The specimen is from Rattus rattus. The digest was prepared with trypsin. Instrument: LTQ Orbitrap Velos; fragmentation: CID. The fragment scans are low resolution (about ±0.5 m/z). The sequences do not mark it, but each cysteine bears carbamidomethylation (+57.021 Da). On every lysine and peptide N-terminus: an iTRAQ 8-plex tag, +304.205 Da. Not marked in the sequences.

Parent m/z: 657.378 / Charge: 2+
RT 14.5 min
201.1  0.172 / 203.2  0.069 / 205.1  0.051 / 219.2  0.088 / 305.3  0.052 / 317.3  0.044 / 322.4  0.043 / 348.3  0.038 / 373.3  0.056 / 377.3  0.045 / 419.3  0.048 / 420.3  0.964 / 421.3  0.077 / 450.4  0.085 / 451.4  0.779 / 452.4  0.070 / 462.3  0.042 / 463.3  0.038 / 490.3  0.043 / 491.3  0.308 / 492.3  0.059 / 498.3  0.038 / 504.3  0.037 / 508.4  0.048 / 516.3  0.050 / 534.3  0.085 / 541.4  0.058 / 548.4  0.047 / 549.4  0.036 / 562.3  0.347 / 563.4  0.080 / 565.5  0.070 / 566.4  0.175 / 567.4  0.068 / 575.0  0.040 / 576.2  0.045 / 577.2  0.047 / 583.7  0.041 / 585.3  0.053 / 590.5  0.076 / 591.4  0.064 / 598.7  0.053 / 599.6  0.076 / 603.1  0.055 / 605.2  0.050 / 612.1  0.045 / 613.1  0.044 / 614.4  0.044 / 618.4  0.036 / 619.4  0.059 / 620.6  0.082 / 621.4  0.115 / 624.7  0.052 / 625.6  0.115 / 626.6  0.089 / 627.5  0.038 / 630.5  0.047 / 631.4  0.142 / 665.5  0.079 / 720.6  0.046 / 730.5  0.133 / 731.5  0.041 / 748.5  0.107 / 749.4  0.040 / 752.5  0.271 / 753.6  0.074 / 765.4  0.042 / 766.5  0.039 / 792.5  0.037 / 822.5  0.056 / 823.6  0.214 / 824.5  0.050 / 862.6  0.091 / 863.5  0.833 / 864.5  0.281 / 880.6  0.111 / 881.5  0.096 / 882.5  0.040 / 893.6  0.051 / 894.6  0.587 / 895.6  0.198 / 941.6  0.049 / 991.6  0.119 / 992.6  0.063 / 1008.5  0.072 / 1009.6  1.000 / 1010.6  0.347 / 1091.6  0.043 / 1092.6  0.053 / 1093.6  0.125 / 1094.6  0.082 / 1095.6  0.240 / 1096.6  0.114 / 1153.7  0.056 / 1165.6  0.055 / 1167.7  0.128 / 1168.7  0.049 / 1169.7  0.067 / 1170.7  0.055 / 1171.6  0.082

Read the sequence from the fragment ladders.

Converting the precursor at m/z 657.378 (2+) to neutral mass gives 1312.741 Da.

y series, C-terminal residue first, counted from water plus a proton (19.018):
y1 451.4: +432.4 = K(+304.21)
y2 566.4: +115.0 = D
y3 665.5: +99.1 = V
y4 752.5: +87.0 = S
y5 823.6: +71.1 = A
y6 894.6: +71.0 = A
Mass difference, last y ion to MH+: 419.1 = D with the terminal +304.21

b ions read from the N-terminal end; the starting point is a proton (1.007):
b1 420.3: +419.3 = D with the terminal +304.21
b2 491.3: +71.0 = A
b3 562.3: +71.0 = A
b 748.5: +186.2 = possibly W, or A + D, or E + G, or S + V
b 863.5: +115.0 = D
Last b ion to MH+ minus water: 432.2 = K(+304.21)

matched_peptide = DAASVDK; calculated_mass = 1312.745 Da.

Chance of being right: 0.99
Labelled peaks: 451.4 y1; 566.4 y2; 665.5 y3; 752.5 y4; 823.6 y5; 894.6 y6; 420.3 b1; 491.3 b2; 562.3 b3; 748.5 b5; 863.5 b6; 548.4 y2-H2O; 631.4 b4-H2O; 730.5 b5-H2O; 534.3 a3; 621.4 a4; 421.3 b1 iso1; 452.4 y1 iso1; 492.3 b2 iso1; 563.4 b3 iso1; 567.4 y2 iso1; 731.5 b5-H2O iso1; 749.4 b5 iso1; 753.6 y4 iso1; 824.5 y5 iso1; 864.5 b6 iso1; 895.6 y6 iso1